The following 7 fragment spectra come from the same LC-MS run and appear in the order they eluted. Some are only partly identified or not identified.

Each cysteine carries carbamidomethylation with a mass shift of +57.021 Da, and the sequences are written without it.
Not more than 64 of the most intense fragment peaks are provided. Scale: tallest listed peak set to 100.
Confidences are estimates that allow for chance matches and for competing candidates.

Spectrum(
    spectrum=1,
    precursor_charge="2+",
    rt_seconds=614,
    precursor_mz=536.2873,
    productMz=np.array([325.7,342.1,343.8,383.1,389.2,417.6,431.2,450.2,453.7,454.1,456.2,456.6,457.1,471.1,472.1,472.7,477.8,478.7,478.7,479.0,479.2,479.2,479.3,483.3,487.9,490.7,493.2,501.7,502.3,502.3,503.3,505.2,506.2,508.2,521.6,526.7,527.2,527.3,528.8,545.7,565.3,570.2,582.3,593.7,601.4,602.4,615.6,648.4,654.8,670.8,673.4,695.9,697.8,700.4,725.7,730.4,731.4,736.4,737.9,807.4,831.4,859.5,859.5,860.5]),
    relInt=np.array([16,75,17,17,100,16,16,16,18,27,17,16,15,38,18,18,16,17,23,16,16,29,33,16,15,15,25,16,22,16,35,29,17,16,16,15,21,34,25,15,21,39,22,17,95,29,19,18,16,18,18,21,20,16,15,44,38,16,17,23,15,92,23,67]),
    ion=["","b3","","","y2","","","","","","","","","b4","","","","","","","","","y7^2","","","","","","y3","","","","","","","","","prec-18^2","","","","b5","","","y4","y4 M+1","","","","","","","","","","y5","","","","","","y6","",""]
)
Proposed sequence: DPEEVLK(gg)K
Match confidence: fair, 65%
Alternative assignments: DPEEVLKK(gg) (speculative, 35%)
The site of the modification is ambiguous.

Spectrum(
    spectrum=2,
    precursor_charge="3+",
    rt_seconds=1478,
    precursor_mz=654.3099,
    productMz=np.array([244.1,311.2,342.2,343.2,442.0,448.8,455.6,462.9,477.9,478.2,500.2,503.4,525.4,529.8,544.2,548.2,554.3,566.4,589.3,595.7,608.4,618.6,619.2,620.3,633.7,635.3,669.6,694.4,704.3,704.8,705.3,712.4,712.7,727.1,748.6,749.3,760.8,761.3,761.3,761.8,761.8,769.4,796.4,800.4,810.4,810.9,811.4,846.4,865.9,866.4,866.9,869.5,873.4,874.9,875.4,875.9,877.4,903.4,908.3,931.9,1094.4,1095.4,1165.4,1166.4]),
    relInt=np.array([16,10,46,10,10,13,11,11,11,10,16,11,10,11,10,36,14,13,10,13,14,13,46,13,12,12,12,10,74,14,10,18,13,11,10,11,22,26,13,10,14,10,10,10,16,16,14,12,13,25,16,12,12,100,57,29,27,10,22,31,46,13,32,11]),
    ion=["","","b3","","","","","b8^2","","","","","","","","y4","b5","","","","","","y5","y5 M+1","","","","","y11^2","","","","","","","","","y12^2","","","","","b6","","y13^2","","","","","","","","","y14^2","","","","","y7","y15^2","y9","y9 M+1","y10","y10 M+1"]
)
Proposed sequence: VIEVLK(gg)AGECEADEER
Match confidence: firm, 99%

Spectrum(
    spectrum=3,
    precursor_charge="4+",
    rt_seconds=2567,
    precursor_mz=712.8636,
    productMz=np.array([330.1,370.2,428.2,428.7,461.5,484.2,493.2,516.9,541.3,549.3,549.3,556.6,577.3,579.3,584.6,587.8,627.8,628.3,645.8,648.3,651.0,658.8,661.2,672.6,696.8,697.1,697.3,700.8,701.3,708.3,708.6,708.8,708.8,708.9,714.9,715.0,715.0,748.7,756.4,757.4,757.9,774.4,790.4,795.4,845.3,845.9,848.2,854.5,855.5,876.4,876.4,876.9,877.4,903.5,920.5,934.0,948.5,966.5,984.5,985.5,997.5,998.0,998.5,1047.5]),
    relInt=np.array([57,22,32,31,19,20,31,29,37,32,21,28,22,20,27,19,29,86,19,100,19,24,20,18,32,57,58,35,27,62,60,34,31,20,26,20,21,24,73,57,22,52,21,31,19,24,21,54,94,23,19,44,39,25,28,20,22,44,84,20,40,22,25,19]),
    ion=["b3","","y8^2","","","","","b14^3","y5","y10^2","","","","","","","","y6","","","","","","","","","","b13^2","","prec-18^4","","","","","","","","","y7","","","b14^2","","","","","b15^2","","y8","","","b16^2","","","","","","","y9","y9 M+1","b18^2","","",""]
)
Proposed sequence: EAEIKNGRLAM(ox)NGM(ox)FGLEVQSHVTGK
Match confidence: good, 90%

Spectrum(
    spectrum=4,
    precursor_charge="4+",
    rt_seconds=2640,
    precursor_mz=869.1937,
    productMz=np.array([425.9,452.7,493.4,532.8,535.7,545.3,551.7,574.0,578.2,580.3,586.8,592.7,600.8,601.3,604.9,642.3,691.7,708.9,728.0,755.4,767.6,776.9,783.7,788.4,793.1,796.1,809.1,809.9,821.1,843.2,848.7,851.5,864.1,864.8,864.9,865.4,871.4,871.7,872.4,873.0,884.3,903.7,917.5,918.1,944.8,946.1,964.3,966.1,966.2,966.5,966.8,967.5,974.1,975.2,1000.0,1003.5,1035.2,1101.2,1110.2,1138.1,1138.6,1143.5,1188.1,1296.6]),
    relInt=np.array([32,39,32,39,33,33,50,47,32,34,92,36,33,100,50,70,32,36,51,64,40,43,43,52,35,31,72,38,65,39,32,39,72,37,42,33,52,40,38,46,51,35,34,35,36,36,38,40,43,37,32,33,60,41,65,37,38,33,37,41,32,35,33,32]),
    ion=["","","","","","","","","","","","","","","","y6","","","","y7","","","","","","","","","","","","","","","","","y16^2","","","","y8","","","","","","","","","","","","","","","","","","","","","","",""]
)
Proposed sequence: IQEHAGSYTNVYIKQVKTGITEEEISGFFGK
Match confidence: good, 90%

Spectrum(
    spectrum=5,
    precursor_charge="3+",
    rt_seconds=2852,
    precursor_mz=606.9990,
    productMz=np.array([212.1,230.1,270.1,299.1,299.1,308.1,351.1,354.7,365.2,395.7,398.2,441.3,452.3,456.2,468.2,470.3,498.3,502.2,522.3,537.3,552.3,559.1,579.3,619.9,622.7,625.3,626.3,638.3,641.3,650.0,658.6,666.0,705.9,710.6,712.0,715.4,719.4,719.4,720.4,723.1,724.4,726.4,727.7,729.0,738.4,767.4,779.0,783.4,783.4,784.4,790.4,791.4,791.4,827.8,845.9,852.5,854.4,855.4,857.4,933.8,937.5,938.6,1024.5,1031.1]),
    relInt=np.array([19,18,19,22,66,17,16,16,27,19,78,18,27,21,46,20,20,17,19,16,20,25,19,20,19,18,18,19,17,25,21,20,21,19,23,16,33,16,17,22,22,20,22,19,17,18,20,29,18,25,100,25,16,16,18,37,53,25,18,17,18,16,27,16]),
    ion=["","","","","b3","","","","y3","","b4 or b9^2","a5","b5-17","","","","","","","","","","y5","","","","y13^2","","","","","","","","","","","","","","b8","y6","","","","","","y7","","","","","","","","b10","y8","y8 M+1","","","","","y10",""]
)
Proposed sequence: ALNVAVVGAGLAGM(ox)ITAM(ox)K
Match confidence: firm, 99%

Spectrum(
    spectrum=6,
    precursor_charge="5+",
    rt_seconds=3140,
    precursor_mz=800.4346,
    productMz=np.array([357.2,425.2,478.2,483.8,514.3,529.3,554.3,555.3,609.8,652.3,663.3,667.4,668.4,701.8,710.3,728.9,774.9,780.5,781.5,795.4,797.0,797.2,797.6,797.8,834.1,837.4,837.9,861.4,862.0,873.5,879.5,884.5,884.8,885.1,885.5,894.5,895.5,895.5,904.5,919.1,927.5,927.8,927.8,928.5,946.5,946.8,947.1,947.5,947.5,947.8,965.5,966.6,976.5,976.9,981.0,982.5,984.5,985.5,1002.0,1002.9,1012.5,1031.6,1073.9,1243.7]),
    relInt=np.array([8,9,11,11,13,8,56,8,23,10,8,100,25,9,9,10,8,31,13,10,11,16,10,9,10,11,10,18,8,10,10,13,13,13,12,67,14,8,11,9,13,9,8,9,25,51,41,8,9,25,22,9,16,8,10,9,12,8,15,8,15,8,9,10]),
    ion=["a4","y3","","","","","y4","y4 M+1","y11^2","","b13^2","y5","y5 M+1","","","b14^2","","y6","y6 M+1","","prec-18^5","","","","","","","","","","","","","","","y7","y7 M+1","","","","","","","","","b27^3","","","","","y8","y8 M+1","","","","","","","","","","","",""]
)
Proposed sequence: AAEIKNGRLAMIGMFGLEVQNHVTAQGPVANLIEHLR
Match confidence: good, 90%

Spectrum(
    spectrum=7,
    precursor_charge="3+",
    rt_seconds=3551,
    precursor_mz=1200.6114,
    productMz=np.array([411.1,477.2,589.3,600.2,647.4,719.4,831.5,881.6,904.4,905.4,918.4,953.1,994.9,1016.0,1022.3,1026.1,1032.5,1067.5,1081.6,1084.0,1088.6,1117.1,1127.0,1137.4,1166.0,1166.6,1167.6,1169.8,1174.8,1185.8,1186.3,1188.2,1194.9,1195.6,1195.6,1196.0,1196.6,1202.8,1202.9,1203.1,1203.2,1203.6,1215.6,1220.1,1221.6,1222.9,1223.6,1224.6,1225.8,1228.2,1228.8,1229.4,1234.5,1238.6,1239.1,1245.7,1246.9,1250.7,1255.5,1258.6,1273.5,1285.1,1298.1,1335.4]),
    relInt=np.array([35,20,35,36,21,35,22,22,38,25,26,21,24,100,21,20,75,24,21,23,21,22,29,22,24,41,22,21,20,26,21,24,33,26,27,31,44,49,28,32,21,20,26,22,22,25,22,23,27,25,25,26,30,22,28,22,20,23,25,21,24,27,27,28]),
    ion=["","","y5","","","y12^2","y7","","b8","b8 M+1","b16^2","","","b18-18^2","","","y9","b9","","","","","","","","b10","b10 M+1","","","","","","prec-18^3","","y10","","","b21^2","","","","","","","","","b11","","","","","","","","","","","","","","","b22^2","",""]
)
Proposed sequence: TYLQGQNVYVGTSIYFTLDIQYSNLEDLTIK
Match confidence: good, 90%

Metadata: Sample origin: Euglena gracilis. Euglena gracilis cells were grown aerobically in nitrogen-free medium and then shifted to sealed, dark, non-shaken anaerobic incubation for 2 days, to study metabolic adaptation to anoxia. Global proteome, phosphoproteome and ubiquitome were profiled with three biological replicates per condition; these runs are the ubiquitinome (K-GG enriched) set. Sample details: strain: NIES-48; material: cells; treatment: aerobic; medium: nitrogen-free modified Cramer-Myers medium pH 3.5; extract: K-epsilon-GG ubiquitin remnant peptide enrichment; method: timsTOF HT, 60 min gradient, DDA. The digesting enzyme was trypsin. Expect fragment mass errors of up to 0.5 m/z.